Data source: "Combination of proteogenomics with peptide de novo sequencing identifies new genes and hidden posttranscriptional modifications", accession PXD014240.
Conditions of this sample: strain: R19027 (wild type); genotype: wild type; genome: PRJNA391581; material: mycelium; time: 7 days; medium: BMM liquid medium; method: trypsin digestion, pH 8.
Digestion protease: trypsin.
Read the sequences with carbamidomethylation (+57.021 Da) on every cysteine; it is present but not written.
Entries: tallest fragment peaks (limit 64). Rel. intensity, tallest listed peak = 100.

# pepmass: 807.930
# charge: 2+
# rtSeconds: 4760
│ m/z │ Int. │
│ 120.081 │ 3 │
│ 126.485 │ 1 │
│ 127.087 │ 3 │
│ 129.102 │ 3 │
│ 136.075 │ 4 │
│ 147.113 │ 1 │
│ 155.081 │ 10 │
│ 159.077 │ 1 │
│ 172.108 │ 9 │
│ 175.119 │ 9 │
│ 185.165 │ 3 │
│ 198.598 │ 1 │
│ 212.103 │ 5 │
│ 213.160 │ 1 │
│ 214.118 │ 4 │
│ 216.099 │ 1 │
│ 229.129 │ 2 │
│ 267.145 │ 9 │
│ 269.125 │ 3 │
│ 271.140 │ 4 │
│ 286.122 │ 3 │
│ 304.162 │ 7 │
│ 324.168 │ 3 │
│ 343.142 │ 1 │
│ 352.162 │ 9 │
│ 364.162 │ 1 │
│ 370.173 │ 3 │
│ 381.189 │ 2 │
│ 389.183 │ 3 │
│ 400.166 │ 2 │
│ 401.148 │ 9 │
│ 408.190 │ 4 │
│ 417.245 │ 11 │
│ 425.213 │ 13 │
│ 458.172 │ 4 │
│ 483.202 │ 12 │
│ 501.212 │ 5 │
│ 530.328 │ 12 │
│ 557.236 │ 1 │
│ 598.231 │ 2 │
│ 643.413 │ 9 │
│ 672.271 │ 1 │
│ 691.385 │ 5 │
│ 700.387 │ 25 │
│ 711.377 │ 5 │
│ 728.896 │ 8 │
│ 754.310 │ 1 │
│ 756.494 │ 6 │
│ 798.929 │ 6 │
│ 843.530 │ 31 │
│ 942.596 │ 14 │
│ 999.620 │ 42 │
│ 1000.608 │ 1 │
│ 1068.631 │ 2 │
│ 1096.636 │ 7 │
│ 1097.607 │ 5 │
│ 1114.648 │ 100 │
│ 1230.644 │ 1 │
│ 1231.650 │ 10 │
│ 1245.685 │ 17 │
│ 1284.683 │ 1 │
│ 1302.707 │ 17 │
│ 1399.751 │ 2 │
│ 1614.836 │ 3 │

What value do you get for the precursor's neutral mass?
A neutral mass of 1613.845 Da follows from (m/z − 1.00728) × 2.

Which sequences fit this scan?
TGGPGMN(+0.98)GVSLLLIER [99%]

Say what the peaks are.
127.09 internal GP-CO; 155.08 internal GP; 159.08 b2; 175.12 y1; 212.10 internal GGP; 216.10 b3; 269.13 internal GGPG; 286.12 internal PGM; 304.16 y2; 343.14 internal GPGM; 352.16 b5-H2O; 370.17 b5; 401.15 internal PGMN(+0.98); 417.25 y3; 458.17 internal PGMN(+0.98)G; 483.20 b6-H2O; 501.21 b6; 530.33 y4; 557.24 internal PGMN(+0.98)GV; 598.23 b7-H2O; 643.41 y5; 691.39 y13-H2O(2+); 700.39 y13(2+); 728.90 y14(2+); 754.31 b9-H2O; 756.49 y6; 798.93 precursor-H2O(2+); 843.53 y7; 942.60 y8; 999.62 y9; 1096.64 y10-H2O; 1097.61 y10-NH3; 1114.65 y10; 1245.69 y11; 1284.68 y12-H2O; 1302.71 y12; 1399.75 y13

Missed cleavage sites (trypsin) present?
Count: 0.

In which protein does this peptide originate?
Cytochrome b5 heme-binding domain-containing protein (SMACR_08743, A0A8S9A0V0), residues 310 to 325.

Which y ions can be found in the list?
y1, y2, y3, y4, y5, y6, y7, y8, y9, y10, y11, y12, y13 and y14.

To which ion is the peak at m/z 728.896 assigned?
m/z 728.896: y14(2+), the last 14 residues (GPGMNGVSLLLIER), charge 2+.